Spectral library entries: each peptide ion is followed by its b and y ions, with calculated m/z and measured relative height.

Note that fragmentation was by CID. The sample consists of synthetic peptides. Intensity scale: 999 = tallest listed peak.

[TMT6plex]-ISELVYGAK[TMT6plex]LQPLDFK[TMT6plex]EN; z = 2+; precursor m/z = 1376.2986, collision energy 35
430.286 -- 30 [b2]
559.329 -- 280 [b3]
619.361 -- 50 [y3]
672.413 -- 420 [b4]
710.434 -- 30 [b9^2]
766.430 -- 559 [y4]
766.976 -- 160 [b10^2]
771.481 -- 519 [b5]
831.006 -- 150 [b11^2]
845.501 -- 20 [y10^2]
879.532 -- 10 [b12^2]
881.457 -- 120 [y5]
909.530 -- 50 [y12^2]
934.545 -- 380 [b6]
936.074 -- 20 [b13^2]
991.062 -- 70 [y13^2]
991.566 -- 290 [b7]
993.587 -- 320 [b14^2]
994.541 -- 40 [y6]
1040.596 -- 40 [y14^2]
1062.603 -- 220 [b8]
1067.122 -- 40 [b15^2]
1091.593 -- 759 [y7]
1097.138 -- 40 [y15^2]
1161.659 -- 50 [y16^2]
1205.175 -- 180 [y17^2]
1219.652 -- 120 [y8]
1245.751 -- 420 [b16^2]
1310.272 -- 380 [b17^2]
1332.736 -- 220 [y9]
1419.861 -- 460 [b9]
1532.945 -- 490 [b10]
1661.004 -- 999 [b11]
1689.994 -- 130 [y10]
1758.057 -- 20 [b12]
1761.031 -- 50 [y11]
1818.053 -- 250 [y12]
1871.141 -- 80 [b13]
1981.116 -- 160 [y13]
1986.168 -- 689 [b14]

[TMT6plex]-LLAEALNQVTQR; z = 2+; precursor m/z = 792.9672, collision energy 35
303.178 -- 30 [y2]
343.254 -- 699 [b1]
404.225 -- 110 [y3]
429.743 -- 20 [y7^2]
456.338 -- 659 [b2]
503.294 -- 110 [y4]
527.375 -- 480 [b3]
631.352 -- 110 [y5]
656.418 -- 869 [b4]
727.455 -- 629 [b5]
745.395 -- 390 [y6]
840.539 -- 440 [b6]
858.479 -- 360 [y7]
929.516 -- 859 [y8]
954.582 -- 230 [b7]
1058.559 -- 589 [y9]
1082.641 -- 280 [b8]
1129.596 -- 999 [y10]
1181.709 -- 270 [b9]
1242.680 -- 949 [y11]
1282.757 -- 80 [b10]
1410.815 -- 100 [b11]

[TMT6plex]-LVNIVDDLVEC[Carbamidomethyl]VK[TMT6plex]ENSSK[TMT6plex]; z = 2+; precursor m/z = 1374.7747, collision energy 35
442.323 -- 90 [b2]
463.308 -- 30 [y2]
550.340 -- 70 [y3]
556.366 -- 310 [b3]
664.383 -- 180 [y4]
669.450 -- 280 [b4]
768.518 -- 300 [b5]
769.916 -- 110 [y9^2]
793.425 -- 150 [y5]
819.450 -- 10 [y10^2]
875.992 -- 420 [y11^2]
883.545 -- 789 [b6]
933.506 -- 609 [y12^2]
978.566 -- 110 [b13^2]
991.019 -- 60 [y13^2]
998.572 -- 999 [b7]
1040.553 -- 40 [y14^2]
1043.087 -- 100 [b14^2]
1097.095 -- 100 [y15^2]
1100.108 -- 70 [b15^2]
1111.656 -- 480 [b8]
1143.624 -- 80 [b16^2]
1150.683 -- 450 [y6]
1154.117 -- 200 [y16^2]
1187.140 -- 80 [b17^2]
1203.651 -- 220 [y17^2]
1210.724 -- 509 [b9]
1249.752 -- 220 [y7]
1339.767 -- 430 [b10]
1409.782 -- 490 [y8]
1499.798 -- 100 [b11]
1538.825 -- 669 [y9]
1598.866 -- 140 [b12]
1637.893 -- 390 [y10]
1750.977 -- 929 [y11]
1866.004 -- 939 [y12]
1956.124 -- 190 [b13]
1981.031 -- 390 [y13]

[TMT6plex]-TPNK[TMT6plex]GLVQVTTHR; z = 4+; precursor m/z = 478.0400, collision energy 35
175.119 -- 30 [y1]
257.640 -- 50 [y4^2]
307.174 -- 50 [y5^2]
312.178 -- 40 [y2]
331.218 -- 50 [b1]
371.204 -- 60 [y6^2]
413.226 -- 140 [y3]
420.738 -- 170 [y7^2]
428.271 -- 20 [b2]
450.289 -- 200 [b4^2]
456.616 -- 100 [y10^3]
478.800 -- 60 [b5^2]
505.791 -- 210 [y9^2]
514.273 -- 470 [y4]
526.981 -- 60 [y12^3]
535.342 -- 999 [b6^2]
542.314 -- 20 [b3]
579.014 -- 40 [b12^3]
584.876 -- 440 [b7^2]
613.342 -- 350 [y5]
648.906 -- 400 [b8^2]
698.440 -- 120 [b9^2]
741.400 -- 240 [y6]
748.964 -- 20 [b10^2]
799.488 -- 10 [b11^2]
840.469 -- 30 [y7]

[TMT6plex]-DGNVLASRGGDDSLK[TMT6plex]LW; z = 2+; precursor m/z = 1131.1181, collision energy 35
345.197 -- 20 [b1]
516.262 -- 20 [b3]
615.330 -- 40 [b4]
636.331 -- 10 [b11^2]
675.439 -- 40 [y3]
693.844 -- 20 [b12^2]
728.414 -- 40 [b5]
788.523 -- 20 [y4]
799.451 -- 40 [b6]
875.555 -- 360 [y5]
886.483 -- 20 [b7]
959.023 -- 999 [y16^2]
972.531 -- 220 [b15^2]
990.582 -- 290 [y6]
1029.073 -- 260 [b16^2]
1042.584 -- 130 [b8]
1099.606 -- 40 [b9]
1105.609 -- 10 [y7]
1219.652 -- 50 [y9]
1271.654 -- 280 [b11]
1386.681 -- 320 [b12]
1462.785 -- 20 [y11]
1533.822 -- 20 [y12]
1586.797 -- 20 [b14]
1646.906 -- 10 [y13]
1917.039 -- 30 [y16]

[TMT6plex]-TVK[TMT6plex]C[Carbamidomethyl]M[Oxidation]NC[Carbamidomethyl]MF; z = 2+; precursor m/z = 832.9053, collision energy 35
684.846 -- 400 [b7^2]
718.236 -- 999 [y5]
750.366 -- 799 [b8^2]
787.544 -- 200 [b3]

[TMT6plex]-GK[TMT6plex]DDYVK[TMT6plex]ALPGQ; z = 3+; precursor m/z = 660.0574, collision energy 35
301.151 -- 109 [y3]
380.242 -- 196 [b3^2]
414.235 -- 11 [y4]
437.755 -- 304 [b4^2]
519.287 -- 43 [b5^2]
552.834 -- 33 [y8^2]
568.821 -- 43 [b6^2]
610.348 -- 43 [y9^2]
644.450 -- 54 [b2]
747.450 -- 141 [b7^2]
759.477 -- 22 [b3]
782.969 -- 337 [b8^2]
839.511 -- 999 [b9^2]
842.530 -- 43 [y6]
874.503 -- 33 [b4]
916.548 -- 87 [b11^2]
1104.661 -- 98 [y8]
1219.688 -- 43 [y9]

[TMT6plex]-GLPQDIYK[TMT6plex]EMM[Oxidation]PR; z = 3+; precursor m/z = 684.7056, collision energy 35
400.276 -- 285 [b2]
550.248 -- 143 [y4]
625.387 -- 856 [b4]
656.851 -- 999 [y8^2]
740.414 -- 856 [b5]
751.935 -- 571 [b9^2]
817.455 -- 285 [b10^2]
826.921 -- 143 [y11^2]
890.973 -- 285 [b11^2]
939.499 -- 285 [b12^2]

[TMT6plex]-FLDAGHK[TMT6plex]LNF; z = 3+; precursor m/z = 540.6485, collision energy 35
393.213 -- 30 [y3]
435.737 -- 393 [b6^2]
444.269 -- 212 [y5^2]
472.779 -- 61 [y6^2]
508.298 -- 787 [y7^2]
605.350 -- 999 [b3]
614.366 -- 242 [b7^2]
670.908 -- 151 [b8^2]
676.387 -- 61 [b4]
727.930 -- 61 [b9^2]
733.408 -- 303 [b5]
750.471 -- 151 [y4]

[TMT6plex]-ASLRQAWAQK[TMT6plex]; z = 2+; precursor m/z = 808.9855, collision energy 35
301.207 -- 160 [b1]
376.276 -- 919 [y1]
388.239 -- 180 [b2]
501.323 -- 150 [b3]
504.334 -- 599 [y2]
521.803 -- 90 [b7^2]
557.322 -- 90 [b8^2]
558.827 -- 100 [y7^2]
575.371 -- 869 [y3]
615.369 -- 669 [y8^2]
621.351 -- 360 [b9^2]
657.424 -- 529 [b4]
658.885 -- 300 [y9^2]
761.451 -- 649 [y4]
785.483 -- 420 [b5]
832.488 -- 380 [y5]
856.520 -- 280 [b6]
960.546 -- 619 [y6]
1042.599 -- 500 [b7]
1113.637 -- 649 [b8]
1116.648 -- 170 [y7]
1229.732 -- 70 [y8]
1241.695 -- 999 [b9]
1316.764 -- 280 [y9]

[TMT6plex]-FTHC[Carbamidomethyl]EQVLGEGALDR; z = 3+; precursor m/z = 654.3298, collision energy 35
290.146 -- 20 [y2]
308.176 -- 10 [b3^2]
388.192 -- 70 [b4^2]
403.230 -- 30 [y3]
452.713 -- 160 [b5^2]
474.267 -- 30 [y4]
478.286 -- 30 [b2]
516.742 -- 839 [b6^2]
531.289 -- 160 [y5]
566.276 -- 999 [b7^2]
615.345 -- 150 [b3]
622.818 -- 400 [b8^2]
660.331 -- 30 [y6]
673.822 -- 20 [y12^2]
715.850 -- 120 [b10^2]
717.353 -- 599 [y7]
744.361 -- 60 [b11^2]
775.376 -- 20 [b4]
779.880 -- 60 [b12^2]
830.437 -- 470 [y8]
836.422 -- 20 [b13^2]
893.935 -- 70 [b14^2]
904.418 -- 60 [b5]
929.505 -- 130 [y9]
1032.477 -- 10 [b6]
1057.564 -- 40 [y10]
1131.545 -- 10 [b7]
1186.606 -- 20 [y11]

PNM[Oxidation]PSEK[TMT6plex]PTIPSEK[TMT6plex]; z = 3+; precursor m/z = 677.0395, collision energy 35
212.103 -- 59 [b2]
345.205 -- 59 [y4^2]
359.138 -- 178 [b3]
376.276 -- 71 [y1]
401.747 -- 12 [y5^2]
500.797 -- 48 [y7^2]
505.318 -- 36 [y2]
515.265 -- 440 [b7^2]
563.792 -- 24 [b8^2]
592.350 -- 71 [y3]
614.316 -- 59 [b9^2]
670.858 -- 24 [b10^2]
679.426 -- 12 [y8^2]
689.403 -- 999 [y4]
719.384 -- 24 [b11^2]
743.948 -- 36 [y9^2]
787.464 -- 36 [y10^2]
802.487 -- 48 [y5]
827.421 -- 48 [b13^2]
835.990 -- 595 [y11^2]
903.535 -- 24 [y6]
909.508 -- 166 [y12^2]
966.529 -- 24 [y13^2]
1000.588 -- 262 [y7]
1029.524 -- 36 [b7]
1340.708 -- 12 [b10]

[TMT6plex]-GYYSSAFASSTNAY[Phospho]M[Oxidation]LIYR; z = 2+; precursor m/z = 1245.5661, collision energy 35
450.255 -- 180 [b2]
451.266 -- 90 [y3]
564.350 -- 120 [y4]
613.318 -- 380 [b3]
620.775 -- 70 [y9^2]
664.291 -- 50 [y10^2]
700.350 -- 290 [b4]
707.807 -- 50 [y11^2]
711.386 -- 120 [y5]
743.326 -- 120 [y12^2]
787.382 -- 400 [b5]
816.860 -- 80 [y13^2]
852.379 -- 30 [y14^2]
858.419 -- 679 [b6]
895.895 -- 100 [y15^2]
939.411 -- 120 [y16^2]
954.415 -- 220 [y6]
1005.488 -- 809 [b7]
1020.942 -- 170 [y17^2]
1025.453 -- 350 [y7]
1076.525 -- 999 [b8]
1102.474 -- 110 [y18^2]
1139.495 -- 490 [y8]
1163.557 -- 979 [b9]
1250.589 -- 140 [b10]
1327.575 -- 400 [y10]
1351.637 -- 190 [b11]
1414.607 -- 470 [y11]
1465.680 -- 250 [b12]
1485.644 -- 300 [y12]
1536.717 -- 190 [b13]
1632.713 -- 360 [y13]
1703.750 -- 190 [y14]
1779.746 -- 160 [b14]
1790.782 -- 90 [y15]
1877.814 -- 200 [y16]
1926.782 -- 10 [b15]

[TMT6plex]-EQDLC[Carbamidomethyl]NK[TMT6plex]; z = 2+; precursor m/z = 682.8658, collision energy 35
359.213 -- 110 [b1]
376.276 -- 170 [y1]
439.734 -- 20 [y5^2]
487.271 -- 100 [b2]
490.319 -- 100 [y2]
503.763 -- 30 [y6^2]
602.298 -- 999 [b3]
650.349 -- 490 [y3]
715.382 -- 80 [b4]
763.433 -- 809 [y4]
875.413 -- 50 [b5]
878.460 -- 130 [y5]
989.456 -- 140 [b6]
1006.519 -- 140 [y6]